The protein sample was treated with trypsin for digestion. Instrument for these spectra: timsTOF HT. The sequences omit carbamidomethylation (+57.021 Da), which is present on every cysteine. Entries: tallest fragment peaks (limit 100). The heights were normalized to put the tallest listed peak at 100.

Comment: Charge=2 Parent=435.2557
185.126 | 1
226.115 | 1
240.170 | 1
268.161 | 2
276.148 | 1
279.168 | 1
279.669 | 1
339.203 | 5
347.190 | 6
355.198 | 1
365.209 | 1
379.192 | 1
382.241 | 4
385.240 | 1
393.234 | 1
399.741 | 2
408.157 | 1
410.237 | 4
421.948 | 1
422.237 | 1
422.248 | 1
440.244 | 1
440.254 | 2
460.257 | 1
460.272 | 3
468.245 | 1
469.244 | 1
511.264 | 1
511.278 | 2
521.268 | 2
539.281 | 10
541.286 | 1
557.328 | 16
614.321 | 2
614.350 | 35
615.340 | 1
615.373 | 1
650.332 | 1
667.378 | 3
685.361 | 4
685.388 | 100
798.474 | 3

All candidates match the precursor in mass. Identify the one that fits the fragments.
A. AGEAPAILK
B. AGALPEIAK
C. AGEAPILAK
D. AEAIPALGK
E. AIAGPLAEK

Answer: E
For the b and y ions, the match counts are 2 for A, 7 for B, 3 for C, 2 for D and 10 for E.

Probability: 99%
Ion assignments:
mz,ion
685.39,y7
614.35,y6
557.33,y5
347.19,y3
339.20,int(IAGP)
410.24,b5
798.47,y8
460.27,y4
667.38,y7-18
399.74,y8^2
185.13,b2
279.17,y5^2